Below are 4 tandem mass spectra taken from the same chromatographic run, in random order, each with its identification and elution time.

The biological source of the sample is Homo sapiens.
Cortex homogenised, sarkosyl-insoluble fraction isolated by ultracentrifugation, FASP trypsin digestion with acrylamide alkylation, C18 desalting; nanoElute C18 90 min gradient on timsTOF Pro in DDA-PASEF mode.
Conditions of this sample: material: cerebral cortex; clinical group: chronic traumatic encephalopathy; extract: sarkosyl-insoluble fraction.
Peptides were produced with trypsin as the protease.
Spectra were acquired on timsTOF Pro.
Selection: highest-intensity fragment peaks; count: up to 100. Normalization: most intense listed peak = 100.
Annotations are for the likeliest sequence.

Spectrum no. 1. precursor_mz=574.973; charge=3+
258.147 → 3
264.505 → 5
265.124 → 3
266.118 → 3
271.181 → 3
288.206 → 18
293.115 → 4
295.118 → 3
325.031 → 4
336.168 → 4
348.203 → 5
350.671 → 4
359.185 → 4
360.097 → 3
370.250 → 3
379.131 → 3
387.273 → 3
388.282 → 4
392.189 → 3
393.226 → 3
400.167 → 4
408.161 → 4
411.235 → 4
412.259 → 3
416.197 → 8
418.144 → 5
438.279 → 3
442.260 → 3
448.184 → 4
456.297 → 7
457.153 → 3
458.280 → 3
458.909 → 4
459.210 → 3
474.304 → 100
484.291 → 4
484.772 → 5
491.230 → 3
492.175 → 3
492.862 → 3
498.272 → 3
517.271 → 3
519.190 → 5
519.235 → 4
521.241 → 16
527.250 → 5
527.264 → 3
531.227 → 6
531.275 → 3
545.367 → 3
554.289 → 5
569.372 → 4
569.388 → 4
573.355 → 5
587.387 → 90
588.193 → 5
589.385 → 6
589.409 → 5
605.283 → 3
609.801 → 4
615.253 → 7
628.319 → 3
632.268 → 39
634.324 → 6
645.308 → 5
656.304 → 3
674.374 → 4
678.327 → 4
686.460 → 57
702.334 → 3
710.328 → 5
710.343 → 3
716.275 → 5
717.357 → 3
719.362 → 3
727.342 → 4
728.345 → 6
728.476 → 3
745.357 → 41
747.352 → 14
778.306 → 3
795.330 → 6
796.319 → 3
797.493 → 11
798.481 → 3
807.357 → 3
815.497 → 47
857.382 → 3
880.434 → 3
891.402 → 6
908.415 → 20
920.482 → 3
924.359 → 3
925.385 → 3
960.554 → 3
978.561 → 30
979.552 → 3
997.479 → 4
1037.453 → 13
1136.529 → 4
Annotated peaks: y2 (288.206), y3 (387.273), y4 (474.304), y5 (587.387), y6 (686.460), y7 (815.497), y8 (978.561), b5 (632.268), b6 (745.357), b7 (908.415), b8 (1037.453), b9 (1136.529), y2-NH3 (271.181), y3-NH3 (370.250), y4-H2O (456.297), y5-H2O (569.372), y7-H2O (797.493), y7-NH3 (798.481), y8-H2O (960.554), b5-NH3 (615.253), b6-H2O (727.342), b7-NH3 (891.402), a6 (717.357), int YE (293.115), int C[+71.0371]QI (416.197), int TDC[+71.0371]Q (519.190), int DC[+71.0371]QI (531.227)
Suggested sequence: LTDC[+71.0371]QIYEVLSVIR (0.99)
tR = 95.1 min

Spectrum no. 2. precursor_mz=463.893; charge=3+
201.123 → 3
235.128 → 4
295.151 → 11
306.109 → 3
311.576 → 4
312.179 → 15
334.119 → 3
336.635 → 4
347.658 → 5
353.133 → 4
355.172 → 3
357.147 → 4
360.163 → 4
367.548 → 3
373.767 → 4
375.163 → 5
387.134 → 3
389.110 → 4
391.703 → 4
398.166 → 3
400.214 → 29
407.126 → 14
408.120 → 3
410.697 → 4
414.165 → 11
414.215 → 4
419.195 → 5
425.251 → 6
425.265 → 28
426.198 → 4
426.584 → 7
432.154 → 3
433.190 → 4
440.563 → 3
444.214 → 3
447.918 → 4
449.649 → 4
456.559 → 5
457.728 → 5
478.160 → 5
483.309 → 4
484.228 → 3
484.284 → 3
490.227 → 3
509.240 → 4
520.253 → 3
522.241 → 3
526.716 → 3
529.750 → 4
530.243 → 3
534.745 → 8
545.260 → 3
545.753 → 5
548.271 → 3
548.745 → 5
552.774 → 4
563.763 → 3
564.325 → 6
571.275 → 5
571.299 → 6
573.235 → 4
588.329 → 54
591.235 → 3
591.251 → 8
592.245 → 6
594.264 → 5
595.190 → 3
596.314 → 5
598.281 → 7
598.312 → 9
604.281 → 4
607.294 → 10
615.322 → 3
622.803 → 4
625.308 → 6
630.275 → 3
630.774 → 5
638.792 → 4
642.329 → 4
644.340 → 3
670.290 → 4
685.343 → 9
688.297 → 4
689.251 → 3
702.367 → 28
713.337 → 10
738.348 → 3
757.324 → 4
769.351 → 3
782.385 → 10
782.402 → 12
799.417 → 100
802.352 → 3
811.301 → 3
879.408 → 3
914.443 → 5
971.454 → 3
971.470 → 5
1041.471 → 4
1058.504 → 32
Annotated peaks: y2 (312.179), y3 (425.265), y4 (588.329), y5 (702.367), y6 (799.417), y6^2 (400.214), y7 (914.443), y7^2 (457.728), y8 (971.470), y9 (1058.504), y9^2 (529.750), y11^2 (638.792), y11^3 (426.198), b4 (419.195), b6 (591.251), b7 (688.297), b8 (802.352), y2-NH3 (295.151), y4-NH3 (571.299), y5-NH3 (685.343), y6-NH3 (782.402), y6-NH3^2 (391.703), y9-NH3 (1041.471), y10-H2O^2 (594.264), y11-NH3^2 (630.275), b6-H2O (573.235), b7-H2O (670.290), int M[+15.9949]SGD (407.126), int YLH (414.215), int PNYLH (625.308)
Suggested sequence: LAM[+15.9949]SGDPNYLHR (0.99)
tR = 24.0 min

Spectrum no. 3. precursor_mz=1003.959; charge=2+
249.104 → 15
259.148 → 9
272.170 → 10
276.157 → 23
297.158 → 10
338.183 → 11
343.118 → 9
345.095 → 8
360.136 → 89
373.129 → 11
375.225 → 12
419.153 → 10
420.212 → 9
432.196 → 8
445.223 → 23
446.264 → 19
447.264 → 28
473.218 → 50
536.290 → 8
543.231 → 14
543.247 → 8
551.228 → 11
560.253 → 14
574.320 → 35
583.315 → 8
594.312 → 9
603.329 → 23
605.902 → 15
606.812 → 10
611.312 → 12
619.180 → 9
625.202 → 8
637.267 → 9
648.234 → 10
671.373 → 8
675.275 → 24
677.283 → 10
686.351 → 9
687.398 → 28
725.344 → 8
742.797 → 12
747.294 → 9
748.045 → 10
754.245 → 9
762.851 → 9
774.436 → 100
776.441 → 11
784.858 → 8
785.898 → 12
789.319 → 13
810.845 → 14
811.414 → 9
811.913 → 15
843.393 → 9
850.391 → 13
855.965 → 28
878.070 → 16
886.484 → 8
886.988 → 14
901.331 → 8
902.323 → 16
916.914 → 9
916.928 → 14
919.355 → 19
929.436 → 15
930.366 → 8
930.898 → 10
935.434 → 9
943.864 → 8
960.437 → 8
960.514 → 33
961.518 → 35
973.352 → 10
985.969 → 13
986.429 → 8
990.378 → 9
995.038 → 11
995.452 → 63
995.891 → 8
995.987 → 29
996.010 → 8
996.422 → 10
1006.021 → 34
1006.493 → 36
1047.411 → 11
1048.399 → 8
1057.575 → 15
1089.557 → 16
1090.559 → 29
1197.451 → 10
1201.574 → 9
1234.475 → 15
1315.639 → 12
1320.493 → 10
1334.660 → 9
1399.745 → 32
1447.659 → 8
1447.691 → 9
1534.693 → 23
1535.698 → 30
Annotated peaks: y2 (276.157), y3 (375.225), y4 (446.264), y5 (574.320), y6 (687.398), y7 (774.436), y8 (960.514), y9 (1089.557), y12 (1447.659), y13 (1534.693), y16^2 (916.928), b3 (360.136), b4 (473.218), b5 (560.253), b6 (675.275), b7 (789.319), b9 (1047.411), b11 (1320.493), y10-NH3 (1201.574), y11-NH3 (1315.639), b5-NH3 (543.231), b8-NH3 (901.331), a4 (445.223), precursor-NH3^2 (995.452), y8 13C (961.518), y13 13C (1535.698)
Suggested sequence: C[+71.0371]GQLSDNEEWSLQAVEK (0.99)
tR = 61.0 min

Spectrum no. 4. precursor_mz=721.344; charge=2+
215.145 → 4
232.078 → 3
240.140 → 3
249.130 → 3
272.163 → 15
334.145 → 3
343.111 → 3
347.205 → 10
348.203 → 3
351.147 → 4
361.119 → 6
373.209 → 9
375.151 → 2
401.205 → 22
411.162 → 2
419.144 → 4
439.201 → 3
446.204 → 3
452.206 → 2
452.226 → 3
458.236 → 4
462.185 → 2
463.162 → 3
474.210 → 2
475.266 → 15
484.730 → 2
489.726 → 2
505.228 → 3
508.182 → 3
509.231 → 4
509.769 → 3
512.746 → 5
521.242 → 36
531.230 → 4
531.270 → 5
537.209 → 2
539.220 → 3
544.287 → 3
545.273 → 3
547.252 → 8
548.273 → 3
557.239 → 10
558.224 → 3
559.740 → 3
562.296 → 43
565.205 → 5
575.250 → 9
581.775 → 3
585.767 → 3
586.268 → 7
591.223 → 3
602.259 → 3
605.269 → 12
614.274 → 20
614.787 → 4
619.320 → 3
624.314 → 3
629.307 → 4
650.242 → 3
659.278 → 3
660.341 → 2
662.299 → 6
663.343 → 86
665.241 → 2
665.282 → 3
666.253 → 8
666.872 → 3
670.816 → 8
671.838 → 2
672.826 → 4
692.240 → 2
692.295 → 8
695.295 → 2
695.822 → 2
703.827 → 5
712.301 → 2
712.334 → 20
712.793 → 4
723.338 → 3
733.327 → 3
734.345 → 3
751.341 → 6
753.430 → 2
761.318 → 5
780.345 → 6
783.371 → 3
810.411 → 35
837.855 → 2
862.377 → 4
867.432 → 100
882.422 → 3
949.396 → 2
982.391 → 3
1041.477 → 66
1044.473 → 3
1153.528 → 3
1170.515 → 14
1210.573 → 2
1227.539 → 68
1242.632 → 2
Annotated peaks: y3 (347.205), y4 (475.266), y5 (562.296), y6 (663.343), y7 (810.411), y8 (867.432), y9 (1041.477), y9^2 (521.242), y10 (1170.515), y10^2 (585.767), y11 (1227.539), y11^2 (614.274), y12^2 (670.816), b3 (272.163), b4 (401.205), b5 (575.250), y4-NH3 (458.236), y5-H2O (544.287), y5-NH3 (545.273), y11-H2O^2 (605.269), y12-NH3^2 (662.299), b5-H2O (557.239), b8-H2O (862.377), b9-H2O (949.396), a4 (373.209), a5 (547.252), precursor-H2O^2 (712.334), int GEC[+71.0371] (361.119)
Suggested sequence: TLGEC[+71.0371]GFTSQTAR (0.99)
tR = 33.4 min